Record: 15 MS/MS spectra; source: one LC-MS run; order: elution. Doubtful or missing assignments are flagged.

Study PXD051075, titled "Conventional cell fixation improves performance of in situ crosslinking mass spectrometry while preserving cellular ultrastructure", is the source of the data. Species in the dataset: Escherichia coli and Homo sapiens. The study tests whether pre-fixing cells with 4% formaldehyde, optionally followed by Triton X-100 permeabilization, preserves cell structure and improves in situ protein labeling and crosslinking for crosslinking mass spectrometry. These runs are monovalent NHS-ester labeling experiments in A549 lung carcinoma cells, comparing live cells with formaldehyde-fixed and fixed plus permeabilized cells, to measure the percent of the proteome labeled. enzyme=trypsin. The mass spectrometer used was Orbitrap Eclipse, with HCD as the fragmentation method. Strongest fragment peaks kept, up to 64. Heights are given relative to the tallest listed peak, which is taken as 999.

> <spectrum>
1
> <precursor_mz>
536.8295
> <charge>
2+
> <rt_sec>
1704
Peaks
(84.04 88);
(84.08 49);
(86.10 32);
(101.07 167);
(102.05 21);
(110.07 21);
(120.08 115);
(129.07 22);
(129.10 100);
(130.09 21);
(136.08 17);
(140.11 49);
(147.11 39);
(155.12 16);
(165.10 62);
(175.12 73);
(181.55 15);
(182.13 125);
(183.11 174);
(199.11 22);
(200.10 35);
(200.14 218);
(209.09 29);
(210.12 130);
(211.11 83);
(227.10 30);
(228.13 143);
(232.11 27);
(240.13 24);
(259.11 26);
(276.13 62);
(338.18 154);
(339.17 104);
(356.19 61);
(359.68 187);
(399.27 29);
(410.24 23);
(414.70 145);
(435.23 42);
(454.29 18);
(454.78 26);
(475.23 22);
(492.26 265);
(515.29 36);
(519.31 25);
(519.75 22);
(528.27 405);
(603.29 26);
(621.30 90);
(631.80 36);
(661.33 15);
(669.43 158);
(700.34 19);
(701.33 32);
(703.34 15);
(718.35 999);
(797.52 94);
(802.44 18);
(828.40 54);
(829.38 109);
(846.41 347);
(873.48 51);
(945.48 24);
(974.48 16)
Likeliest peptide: FQKPK(prop)QLK
Chance of being right: 0.35
Peak labels:
- 147.11: y1
- 669.43: y5
- 797.52: y6
- 399.27: y6^2+
- 276.13: b2
- 129.10: y1-H2O
- 130.09: y1-NH3
- 454.78: y7-NH3^2+
- 259.11: b2-NH3
- 84.04: Q-NH3 immonium
- 84.08: K-NH3 immonium
- 86.10: L/I immonium
- 101.07: Q immonium
- 120.08: F immonium

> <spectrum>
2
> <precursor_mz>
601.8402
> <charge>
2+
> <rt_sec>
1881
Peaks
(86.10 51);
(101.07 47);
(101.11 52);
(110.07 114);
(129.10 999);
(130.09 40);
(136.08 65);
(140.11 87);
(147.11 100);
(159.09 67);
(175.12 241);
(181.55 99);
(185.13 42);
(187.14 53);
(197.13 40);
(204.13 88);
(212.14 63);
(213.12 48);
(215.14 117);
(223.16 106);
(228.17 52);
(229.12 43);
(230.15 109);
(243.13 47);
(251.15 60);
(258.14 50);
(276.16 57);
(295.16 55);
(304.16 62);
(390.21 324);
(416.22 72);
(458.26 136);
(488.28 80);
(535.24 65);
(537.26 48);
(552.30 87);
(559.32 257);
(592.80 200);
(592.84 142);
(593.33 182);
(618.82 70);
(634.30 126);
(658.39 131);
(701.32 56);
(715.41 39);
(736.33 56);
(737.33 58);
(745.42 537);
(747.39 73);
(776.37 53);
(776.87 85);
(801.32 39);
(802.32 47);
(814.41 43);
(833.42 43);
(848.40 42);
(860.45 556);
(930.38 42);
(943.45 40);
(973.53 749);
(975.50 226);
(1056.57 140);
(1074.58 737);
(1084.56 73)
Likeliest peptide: KTLDSVAK(prop)ER
Chance of being right: 0.90
Peak labels:
- 175.12: y1
- 304.16: y2
- 488.28: y3
- 559.32: y4
- 658.39: y5
- 745.42: y6
- 860.45: y7
- 973.53: y8
- 1074.58: y9
- 230.15: b2
- 458.26: b4
- 715.41: b7
- 1056.57: y9-H2O
- 212.14: b2-H2O
- 213.12: b2-NH3
- 101.11: a1
- 592.84: precursor-H2O^2+
- 593.33: precursor-NH3^2+
- 187.14: int. TL-CO
- 197.13: int. TL-H2O
- 215.14: int. TL
- 229.12: int. LD
- 258.14: int. SVA
- 86.10: L/I immonium

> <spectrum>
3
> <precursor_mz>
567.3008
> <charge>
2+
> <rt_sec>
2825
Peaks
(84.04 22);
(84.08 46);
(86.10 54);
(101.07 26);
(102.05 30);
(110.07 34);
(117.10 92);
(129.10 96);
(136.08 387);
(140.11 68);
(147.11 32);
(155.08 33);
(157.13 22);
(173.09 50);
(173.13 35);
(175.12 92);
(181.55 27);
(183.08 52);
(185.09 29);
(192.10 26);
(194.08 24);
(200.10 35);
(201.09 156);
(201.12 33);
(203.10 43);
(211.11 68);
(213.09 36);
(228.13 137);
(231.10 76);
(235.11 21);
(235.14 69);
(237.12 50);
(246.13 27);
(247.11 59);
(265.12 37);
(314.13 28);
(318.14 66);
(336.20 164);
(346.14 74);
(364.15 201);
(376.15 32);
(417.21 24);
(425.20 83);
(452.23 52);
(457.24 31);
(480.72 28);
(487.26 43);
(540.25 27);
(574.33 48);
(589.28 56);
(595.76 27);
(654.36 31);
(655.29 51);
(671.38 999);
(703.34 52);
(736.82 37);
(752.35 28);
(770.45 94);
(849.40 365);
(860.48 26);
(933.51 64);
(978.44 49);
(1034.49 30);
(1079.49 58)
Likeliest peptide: EAYVPSK(prop)QR
Chance of being right: 0.90
Peak labels:
- 175.12: y1
- 574.33: y4
- 671.38: y5
- 336.20: y5^2+
- 770.45: y6
- 933.51: y7
- 201.09: b2
- 364.15: b3
- 654.36: y5-NH3
- 183.08: b2-H2O
- 346.14: b3-H2O
- 102.05: a1
- 173.09: a2
- 185.09: int. PS
- 235.11: int. AY
- 84.04: E-H2O immonium
- 101.07: Q immonium
- 136.08: Y immonium

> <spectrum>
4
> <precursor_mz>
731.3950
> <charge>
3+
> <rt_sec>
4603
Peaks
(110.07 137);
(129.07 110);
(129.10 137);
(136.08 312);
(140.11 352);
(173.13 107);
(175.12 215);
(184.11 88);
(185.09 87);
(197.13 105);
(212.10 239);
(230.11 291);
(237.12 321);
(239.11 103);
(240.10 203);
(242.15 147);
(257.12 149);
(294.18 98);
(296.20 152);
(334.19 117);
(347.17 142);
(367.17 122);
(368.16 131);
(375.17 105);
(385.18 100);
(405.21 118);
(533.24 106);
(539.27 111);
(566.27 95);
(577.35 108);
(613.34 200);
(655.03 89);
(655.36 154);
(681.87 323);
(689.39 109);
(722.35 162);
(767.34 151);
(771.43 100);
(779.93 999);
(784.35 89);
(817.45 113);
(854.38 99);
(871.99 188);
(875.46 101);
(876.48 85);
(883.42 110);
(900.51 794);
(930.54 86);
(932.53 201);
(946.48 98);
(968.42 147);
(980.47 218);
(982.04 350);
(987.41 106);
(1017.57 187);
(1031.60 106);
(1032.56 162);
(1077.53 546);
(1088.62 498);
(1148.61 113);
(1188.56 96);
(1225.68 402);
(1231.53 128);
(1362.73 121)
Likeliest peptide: GATYGK(prop)PVHHGVNQLK(prop)FAR
Chance of being right: 0.90
Peak labels:
- 175.12: y1
- 577.35: y4
- 932.53: y7
- 1031.60: y8
- 1088.62: y9
- 1225.68: y10
- 613.34: y10^2+
- 681.87: y11^2+
- 779.93: y13^2+
- 871.99: y14^2+
- 900.51: y15^2+
- 982.04: y16^2+
- 655.03: y16^3+
- 1032.56: y17^2+
- 129.07: b2
- 230.11: b3
- 771.43: y13-NH3^2+
- 212.10: b3-H2O
- 375.17: b4-H2O
- 197.13: int. PV
- 242.15: int. GK(prop)
- 334.19: int. PVH
- 405.21: int. YGK(prop)
- 110.07: H immonium
- 136.08: Y immonium
- 655.36: y16^3+ isotope

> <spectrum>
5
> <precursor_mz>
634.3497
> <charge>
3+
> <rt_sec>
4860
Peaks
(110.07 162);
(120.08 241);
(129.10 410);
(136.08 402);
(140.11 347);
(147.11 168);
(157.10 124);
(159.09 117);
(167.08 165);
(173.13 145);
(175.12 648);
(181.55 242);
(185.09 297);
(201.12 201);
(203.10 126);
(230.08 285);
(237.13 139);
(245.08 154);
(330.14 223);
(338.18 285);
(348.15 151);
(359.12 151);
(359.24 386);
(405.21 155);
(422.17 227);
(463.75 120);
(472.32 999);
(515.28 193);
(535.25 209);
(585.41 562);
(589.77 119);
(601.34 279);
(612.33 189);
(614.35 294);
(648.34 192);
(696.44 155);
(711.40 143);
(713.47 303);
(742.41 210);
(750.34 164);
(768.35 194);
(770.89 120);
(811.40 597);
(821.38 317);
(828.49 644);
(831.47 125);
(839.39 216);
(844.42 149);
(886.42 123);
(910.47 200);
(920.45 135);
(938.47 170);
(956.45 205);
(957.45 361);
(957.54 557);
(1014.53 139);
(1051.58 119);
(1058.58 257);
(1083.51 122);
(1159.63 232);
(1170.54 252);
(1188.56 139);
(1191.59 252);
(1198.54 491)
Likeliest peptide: VGKETVQTTEDQILK(prop)R
Chance of being right: 0.90
Peak labels:
- 175.12: y1
- 359.24: y2
- 472.32: y3
- 585.41: y4
- 713.47: y5
- 828.49: y6
- 957.54: y7
- 1058.58: y8
- 1159.63: y9
- 157.10: b2
- 515.28: b5
- 614.35: b6
- 742.41: b7
- 696.44: y5-NH3
- 463.75: b9-H2O^2+
- 129.10: a2
- 173.13: int. TV-CO
- 185.09: int. TT-H2O
- 201.12: int. TV
- 203.10: int. TT
- 245.08: int. ED

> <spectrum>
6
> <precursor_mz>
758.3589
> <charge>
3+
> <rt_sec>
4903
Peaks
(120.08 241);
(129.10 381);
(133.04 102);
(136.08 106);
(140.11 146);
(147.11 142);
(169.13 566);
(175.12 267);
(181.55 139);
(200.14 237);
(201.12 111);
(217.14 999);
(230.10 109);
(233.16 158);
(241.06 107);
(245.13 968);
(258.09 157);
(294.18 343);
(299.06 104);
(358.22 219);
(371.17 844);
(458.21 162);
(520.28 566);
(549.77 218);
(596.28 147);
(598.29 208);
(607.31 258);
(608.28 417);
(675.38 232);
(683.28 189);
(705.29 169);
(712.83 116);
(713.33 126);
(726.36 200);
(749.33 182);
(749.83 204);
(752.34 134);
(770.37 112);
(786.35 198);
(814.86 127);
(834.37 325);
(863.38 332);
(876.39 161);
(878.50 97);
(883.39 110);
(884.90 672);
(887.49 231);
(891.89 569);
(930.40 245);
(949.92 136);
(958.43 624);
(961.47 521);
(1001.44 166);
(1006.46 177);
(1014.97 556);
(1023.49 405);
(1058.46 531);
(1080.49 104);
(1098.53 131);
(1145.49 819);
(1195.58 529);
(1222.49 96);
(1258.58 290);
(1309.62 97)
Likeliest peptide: IMLFTNEDNPHGNDSAK(prop)ASR
Chance of being right: 0.60
Peak labels:
- 175.12: y1
- 675.38: y6
- 961.47: y9
- 1098.53: y10
- 549.77: y10^2+
- 1195.58: y11
- 598.29: y11^2+
- 1309.62: y12
- 712.83: y13^2+
- 834.37: y15^2+
- 884.90: y16^2+
- 958.43: y17^2+
- 1014.97: y18^2+
- 1080.49: y19^2+
- 245.13: b2
- 358.22: b3
- 1006.46: b18^2+
- 876.39: y16-NH3^2+
- 949.92: y17-NH3^2+
- 217.14: a2
- 120.08: F immonium
- 713.33: y13^2+ isotope

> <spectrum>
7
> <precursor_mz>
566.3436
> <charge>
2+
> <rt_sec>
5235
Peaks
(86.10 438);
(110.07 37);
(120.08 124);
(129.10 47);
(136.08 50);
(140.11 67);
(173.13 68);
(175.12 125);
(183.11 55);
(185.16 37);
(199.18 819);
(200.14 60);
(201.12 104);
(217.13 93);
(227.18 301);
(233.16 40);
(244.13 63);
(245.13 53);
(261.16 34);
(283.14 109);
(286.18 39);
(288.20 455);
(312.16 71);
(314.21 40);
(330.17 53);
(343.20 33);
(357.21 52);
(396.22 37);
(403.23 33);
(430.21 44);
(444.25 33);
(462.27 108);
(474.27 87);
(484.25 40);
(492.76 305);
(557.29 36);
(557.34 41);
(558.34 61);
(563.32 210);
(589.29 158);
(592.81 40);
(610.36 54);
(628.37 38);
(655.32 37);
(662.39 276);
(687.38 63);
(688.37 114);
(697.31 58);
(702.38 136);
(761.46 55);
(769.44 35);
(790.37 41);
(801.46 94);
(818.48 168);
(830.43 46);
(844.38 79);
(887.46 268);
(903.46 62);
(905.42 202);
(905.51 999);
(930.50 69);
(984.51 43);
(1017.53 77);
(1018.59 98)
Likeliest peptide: ILSGVVTK(prop)MK
Chance of being right: 0.85
Runners-up: ILSGVVTKMK(prop) (0.05)
Positional isomers that this scan does not fully resolve.
Peak labels (first sequence):
- 462.27: y3
- 563.32: y4
- 662.39: y5
- 761.46: y6
- 818.48: y7
- 905.51: y8
- 1018.59: y9
- 227.18: b2
- 314.21: b3
- 129.10: y1-H2O
- 801.46: y7-NH3
- 444.25: y8-H2O^2+
- 199.18: a2
- 557.34: precursor-H2O^2+
- 173.13: int. LS-CO
- 183.11: int. LS-H2O
- 201.12: int. LS
- 244.13: int. SGV
- 286.18: int. TK(prop)
- 343.20: int. SGVV
- 357.21: int. LSGV
- 86.10: L/I immonium

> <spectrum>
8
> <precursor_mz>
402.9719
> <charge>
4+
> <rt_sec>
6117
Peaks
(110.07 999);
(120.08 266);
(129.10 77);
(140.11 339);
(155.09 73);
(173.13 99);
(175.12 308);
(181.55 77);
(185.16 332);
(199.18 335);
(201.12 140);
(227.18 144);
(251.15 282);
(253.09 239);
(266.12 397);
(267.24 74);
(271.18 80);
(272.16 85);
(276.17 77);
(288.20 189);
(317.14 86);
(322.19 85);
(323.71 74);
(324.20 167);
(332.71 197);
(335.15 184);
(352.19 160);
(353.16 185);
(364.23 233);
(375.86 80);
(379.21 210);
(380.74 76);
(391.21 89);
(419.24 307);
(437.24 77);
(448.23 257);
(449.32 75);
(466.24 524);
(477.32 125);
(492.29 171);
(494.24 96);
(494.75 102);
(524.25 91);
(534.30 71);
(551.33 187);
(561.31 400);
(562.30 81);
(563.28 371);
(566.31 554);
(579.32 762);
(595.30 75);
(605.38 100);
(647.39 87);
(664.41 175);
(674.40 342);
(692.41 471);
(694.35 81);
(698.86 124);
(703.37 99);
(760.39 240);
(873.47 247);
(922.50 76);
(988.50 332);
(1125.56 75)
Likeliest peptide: VISK(prop)HDLGHFMLR
Chance of being right: 0.90
Peak labels:
- 175.12: y1
- 288.20: y2
- 419.24: y3
- 566.31: y4
- 703.37: y5
- 352.19: y5^2+
- 760.39: y6
- 873.47: y7
- 437.24: y7^2+
- 988.50: y8
- 494.75: y8^2+
- 1125.56: y9
- 563.28: y9^2+
- 375.86: y9^3+
- 698.86: y11^2+
- 466.24: y11^3+
- 271.18: y2-NH3
- 185.16: a2
- 173.13: int. IS-CO
- 201.12: int. IS
- 253.09: int. HD
- 272.16: int. SK(prop)
- 322.19: int. K(prop)H
- 524.25: int. SK(prop)HD
- 110.07: H immonium
- 120.08: F immonium

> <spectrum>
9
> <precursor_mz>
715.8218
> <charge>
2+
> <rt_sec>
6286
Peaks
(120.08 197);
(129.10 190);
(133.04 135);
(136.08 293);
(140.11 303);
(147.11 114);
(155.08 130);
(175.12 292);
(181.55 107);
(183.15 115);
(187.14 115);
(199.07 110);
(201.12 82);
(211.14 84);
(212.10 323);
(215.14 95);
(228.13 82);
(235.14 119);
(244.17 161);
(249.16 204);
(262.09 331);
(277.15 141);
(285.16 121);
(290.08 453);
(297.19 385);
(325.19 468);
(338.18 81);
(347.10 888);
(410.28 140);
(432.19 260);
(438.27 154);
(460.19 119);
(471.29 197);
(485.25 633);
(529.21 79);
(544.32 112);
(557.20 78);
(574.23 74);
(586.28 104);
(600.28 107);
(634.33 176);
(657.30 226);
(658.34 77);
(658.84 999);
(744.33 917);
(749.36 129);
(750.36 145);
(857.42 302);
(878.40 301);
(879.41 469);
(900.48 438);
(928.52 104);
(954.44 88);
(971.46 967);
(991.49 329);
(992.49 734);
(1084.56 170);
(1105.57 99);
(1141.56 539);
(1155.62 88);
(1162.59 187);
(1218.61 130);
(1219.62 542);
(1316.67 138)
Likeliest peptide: C(cam)EGINISGN(deam)FYR
Chance of being right: 0.99
Peak labels:
- 175.12: y1
- 338.18: y2
- 485.25: y3
- 600.28: y4
- 657.30: y5
- 744.33: y6
- 857.42: y7
- 971.46: y8
- 1141.56: y10
- 290.08: b2
- 347.10: b3
- 460.19: b4
- 574.23: b5
- 954.44: y8-NH3
- 557.20: b5-NH3
- 133.04: a1
- 262.09: a2
- 432.19: a4
- 201.12: int. IS
- 228.13: int. IN
- 285.16: int. GIN
- 120.08: F immonium
- 136.08: Y immonium

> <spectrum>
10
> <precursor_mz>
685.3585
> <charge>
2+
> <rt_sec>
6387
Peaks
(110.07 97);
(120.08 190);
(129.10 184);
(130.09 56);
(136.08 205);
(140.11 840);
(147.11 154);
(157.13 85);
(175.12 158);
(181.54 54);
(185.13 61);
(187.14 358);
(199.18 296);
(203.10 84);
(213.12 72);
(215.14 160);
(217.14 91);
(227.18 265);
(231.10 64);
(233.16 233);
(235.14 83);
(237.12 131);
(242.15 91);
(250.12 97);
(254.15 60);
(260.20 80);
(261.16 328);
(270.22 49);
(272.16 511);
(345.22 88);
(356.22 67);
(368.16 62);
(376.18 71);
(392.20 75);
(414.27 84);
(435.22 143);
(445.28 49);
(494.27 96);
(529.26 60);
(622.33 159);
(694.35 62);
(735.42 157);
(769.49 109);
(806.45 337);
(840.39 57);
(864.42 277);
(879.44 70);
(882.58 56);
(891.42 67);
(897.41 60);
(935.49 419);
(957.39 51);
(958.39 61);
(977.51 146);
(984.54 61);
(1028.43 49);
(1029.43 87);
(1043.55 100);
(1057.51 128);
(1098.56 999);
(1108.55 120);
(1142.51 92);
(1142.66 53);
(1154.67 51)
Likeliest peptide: SK(prop)YEALQTFAR
Chance of being right: 0.90
Peak labels:
- 175.12: y1
- 494.27: y4
- 622.33: y5
- 735.42: y6
- 806.45: y7
- 935.49: y8
- 1098.56: y9
- 272.16: b2
- 435.22: b3
- 254.15: b2-H2O
- 120.08: F immonium
- 136.08: Y immonium

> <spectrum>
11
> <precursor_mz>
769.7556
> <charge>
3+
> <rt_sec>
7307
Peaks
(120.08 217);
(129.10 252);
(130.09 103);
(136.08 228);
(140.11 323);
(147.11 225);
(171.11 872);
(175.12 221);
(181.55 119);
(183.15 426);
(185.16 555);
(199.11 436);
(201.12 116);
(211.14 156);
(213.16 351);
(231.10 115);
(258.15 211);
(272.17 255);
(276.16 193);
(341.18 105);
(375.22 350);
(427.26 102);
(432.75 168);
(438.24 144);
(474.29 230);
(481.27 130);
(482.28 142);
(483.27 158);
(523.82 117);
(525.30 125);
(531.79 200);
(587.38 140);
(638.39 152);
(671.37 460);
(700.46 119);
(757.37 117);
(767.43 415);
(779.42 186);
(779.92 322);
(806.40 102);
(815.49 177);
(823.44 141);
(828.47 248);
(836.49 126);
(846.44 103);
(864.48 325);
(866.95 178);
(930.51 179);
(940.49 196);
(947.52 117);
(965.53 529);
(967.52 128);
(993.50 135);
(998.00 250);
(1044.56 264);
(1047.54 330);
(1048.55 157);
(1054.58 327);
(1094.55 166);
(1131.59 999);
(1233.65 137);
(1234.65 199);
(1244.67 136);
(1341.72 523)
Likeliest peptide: TPPDK(prop)KLEPISNDDLLVVEK picked at isotope +1
Chance of being right: 0.45
Runners-up: TPPDKK(prop)LEPISNDDLLVVEK picked at isotope +1 (0.25)
Positional isomers that this scan does not fully resolve.
Peak labels (first sequence):
- 147.11: y1
- 276.16: y2
- 375.22: y3
- 474.29: y4
- 587.38: y5
- 700.46: y6
- 815.49: y7
- 930.51: y8
- 1044.56: y9
- 1131.59: y10
- 1244.67: y11
- 1341.72: y12
- 671.37: y12^2+
- 1054.58: y18^2+
- 199.11: b2
- 836.49: b7
- 965.53: b8
- 483.27: b8^2+
- 531.79: b9^2+
- 129.10: y1-H2O
- 130.09: y1-NH3
- 258.15: y2-H2O
- 947.52: b8-H2O
- 171.11: a2
- 183.15: int. PI-CO
- 185.16: int. LV-CO
- 201.12: int. IS
- 211.14: int. PI
- 213.16: int. LV
- 525.30: int. PDK(prop)K
- 638.39: int. PDK(prop)KL
- 767.43: int. PDK(prop)KLE

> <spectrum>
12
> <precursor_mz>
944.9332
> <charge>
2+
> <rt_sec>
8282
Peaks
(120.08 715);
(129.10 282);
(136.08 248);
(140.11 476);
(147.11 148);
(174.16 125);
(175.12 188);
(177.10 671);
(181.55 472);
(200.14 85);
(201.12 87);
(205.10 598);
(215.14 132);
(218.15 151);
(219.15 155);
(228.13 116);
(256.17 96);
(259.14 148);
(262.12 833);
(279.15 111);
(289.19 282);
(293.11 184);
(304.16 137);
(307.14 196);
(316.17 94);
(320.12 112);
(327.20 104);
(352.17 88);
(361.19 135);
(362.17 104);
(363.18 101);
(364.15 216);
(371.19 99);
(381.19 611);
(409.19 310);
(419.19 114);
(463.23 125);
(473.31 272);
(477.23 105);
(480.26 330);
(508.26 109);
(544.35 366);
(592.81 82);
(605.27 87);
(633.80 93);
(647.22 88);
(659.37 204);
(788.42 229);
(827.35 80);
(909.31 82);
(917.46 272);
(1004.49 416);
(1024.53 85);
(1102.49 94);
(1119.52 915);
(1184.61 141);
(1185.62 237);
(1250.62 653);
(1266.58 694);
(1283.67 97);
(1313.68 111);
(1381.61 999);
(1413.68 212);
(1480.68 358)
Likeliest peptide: GFGFVDFN(deam)SEEDAK(prop)AAK
Chance of being right: 0.90
Peak labels:
- 147.11: y1
- 218.15: y2
- 289.19: y3
- 473.31: y4
- 544.35: y5
- 659.37: y6
- 788.42: y7
- 917.46: y8
- 1004.49: y9
- 1119.52: y10
- 1266.58: y11
- 633.80: y11^2+
- 1381.61: y12
- 1480.68: y13
- 205.10: b2
- 262.12: b3
- 409.19: b4
- 508.26: b5
- 129.10: y1-H2O
- 200.14: y2-H2O
- 201.12: y2-NH3
- 1102.49: y10-NH3
- 605.27: b6-H2O
- 177.10: a2
- 381.19: a4
- 480.26: a5
- 256.17: int. AK(prop)
- 304.16: int. GFV
- 327.20: int. AK(prop)A
- 352.17: int. FGF
- 362.17: int. FVD
- 371.19: int. DAK(prop)
- 419.19: int. GFVD
- 120.08: F immonium

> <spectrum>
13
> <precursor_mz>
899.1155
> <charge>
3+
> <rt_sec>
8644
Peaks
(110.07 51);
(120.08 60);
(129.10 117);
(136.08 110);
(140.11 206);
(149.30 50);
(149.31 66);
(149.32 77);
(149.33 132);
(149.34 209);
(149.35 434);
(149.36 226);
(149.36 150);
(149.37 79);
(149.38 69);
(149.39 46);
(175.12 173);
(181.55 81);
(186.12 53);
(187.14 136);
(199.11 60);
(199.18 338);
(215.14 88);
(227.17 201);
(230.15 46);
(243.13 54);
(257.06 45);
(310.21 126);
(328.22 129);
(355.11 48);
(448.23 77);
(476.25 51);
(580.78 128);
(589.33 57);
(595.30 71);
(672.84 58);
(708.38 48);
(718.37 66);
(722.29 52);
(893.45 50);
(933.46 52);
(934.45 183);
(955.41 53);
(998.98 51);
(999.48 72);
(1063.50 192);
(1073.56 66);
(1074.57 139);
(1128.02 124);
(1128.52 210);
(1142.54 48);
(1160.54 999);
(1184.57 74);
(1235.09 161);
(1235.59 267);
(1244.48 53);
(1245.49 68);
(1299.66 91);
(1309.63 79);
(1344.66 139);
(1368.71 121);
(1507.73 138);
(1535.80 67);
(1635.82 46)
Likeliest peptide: LITLEEEMTKYK(prop)PESEELTAER
Chance of being right: 0.90
Peak labels:
- 175.12: y1
- 476.25: y4
- 589.33: y5
- 718.37: y6
- 934.45: y8
- 1063.50: y9
- 1160.54: y10
- 580.78: y10^2+
- 1344.66: y11
- 672.84: y11^2+
- 1507.73: y12
- 1635.82: y13
- 998.98: y16^2+
- 1128.02: y18^2+
- 1184.57: y19^2+
- 1235.09: y20^2+
- 227.17: b2
- 328.22: b3
- 1535.80: b12
- 1142.54: y10-H2O
- 310.21: b3-H2O
- 199.18: a2
- 893.45: precursor-NH3^3+
- 187.14: int. IT-CO
- 215.14: int. IT
- 230.15: int. TK
- 243.13: int. LE
- 136.08: Y immonium
- 999.48: y16^2+ isotope
- 1128.52: y18^2+ isotope
- 1235.59: y20^2+ isotope

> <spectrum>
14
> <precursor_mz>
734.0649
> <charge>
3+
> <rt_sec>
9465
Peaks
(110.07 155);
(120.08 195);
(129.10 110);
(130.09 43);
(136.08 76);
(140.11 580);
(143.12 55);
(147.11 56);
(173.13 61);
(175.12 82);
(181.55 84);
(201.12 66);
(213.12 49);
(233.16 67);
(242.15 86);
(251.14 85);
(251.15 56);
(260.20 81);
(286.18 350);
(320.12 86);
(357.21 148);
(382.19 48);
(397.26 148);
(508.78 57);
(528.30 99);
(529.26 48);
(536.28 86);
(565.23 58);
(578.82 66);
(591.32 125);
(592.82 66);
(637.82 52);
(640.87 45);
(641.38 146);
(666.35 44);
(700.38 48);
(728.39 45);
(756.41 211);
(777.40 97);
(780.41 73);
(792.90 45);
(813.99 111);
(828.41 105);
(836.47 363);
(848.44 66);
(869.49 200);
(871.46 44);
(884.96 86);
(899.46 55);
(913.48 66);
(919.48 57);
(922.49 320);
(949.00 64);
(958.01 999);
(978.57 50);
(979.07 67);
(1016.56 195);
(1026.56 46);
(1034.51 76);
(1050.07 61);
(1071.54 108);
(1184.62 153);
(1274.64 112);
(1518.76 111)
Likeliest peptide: TK(prop)AGDLRDTGIFLDLMHLK
Chance of being right: 0.90
Peak labels:
- 147.11: y1
- 260.20: y2
- 397.26: y3
- 528.30: y4
- 641.38: y5
- 756.41: y6
- 869.49: y7
- 1016.56: y8
- 508.78: y8^2+
- 836.47: y14^2+
- 922.49: y16^2+
- 958.01: y17^2+
- 1050.07: y18^2+
- 700.38: y18^3+
- 286.18: b2
- 357.21: b3
- 529.26: b5
- 913.48: b8
- 1071.54: b10
- 536.28: b10^2+
- 1184.62: b11
- 592.82: b11^2+
- 666.35: b12^2+
- 780.41: b14^2+
- 129.10: y1-H2O
- 130.09: y1-NH3
- 949.00: y17-H2O^2+
- 728.39: precursor-NH3^3+
- 251.15: int. HL
- 382.19: int. LMH
- 110.07: H immonium
- 120.08: F immonium

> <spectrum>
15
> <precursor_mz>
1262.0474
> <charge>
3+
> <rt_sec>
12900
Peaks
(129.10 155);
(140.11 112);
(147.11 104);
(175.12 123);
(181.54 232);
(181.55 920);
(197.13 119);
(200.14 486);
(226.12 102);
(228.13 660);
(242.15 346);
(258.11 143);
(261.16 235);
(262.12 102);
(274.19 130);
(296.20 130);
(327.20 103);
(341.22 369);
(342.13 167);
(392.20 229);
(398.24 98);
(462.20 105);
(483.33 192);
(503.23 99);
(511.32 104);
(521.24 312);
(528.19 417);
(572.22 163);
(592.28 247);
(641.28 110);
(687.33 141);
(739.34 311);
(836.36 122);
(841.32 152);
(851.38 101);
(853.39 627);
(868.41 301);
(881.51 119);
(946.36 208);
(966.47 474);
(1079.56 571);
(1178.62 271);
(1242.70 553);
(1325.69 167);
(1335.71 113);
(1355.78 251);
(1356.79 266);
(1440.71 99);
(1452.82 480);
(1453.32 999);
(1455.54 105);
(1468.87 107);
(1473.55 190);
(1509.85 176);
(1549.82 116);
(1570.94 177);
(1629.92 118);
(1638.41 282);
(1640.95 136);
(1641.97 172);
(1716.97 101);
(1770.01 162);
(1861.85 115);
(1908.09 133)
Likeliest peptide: ALGLGVEQLPVVFEDVVLHQATILPK(prop)TGTVSLEVR
Chance of being right: 0.35
Peak labels:
- 175.12: y1
- 274.19: y2
- 1242.70: y11
- 1355.78: y12
- 1468.87: y13
- 1640.95: y15
- 242.15: b3
- 511.32: b6
- 881.51: b9
- 1452.82: b14
- 1549.82: b15-H2O
- 483.33: a6
- 1356.79: y12 isotope
- 1641.97: y15 isotope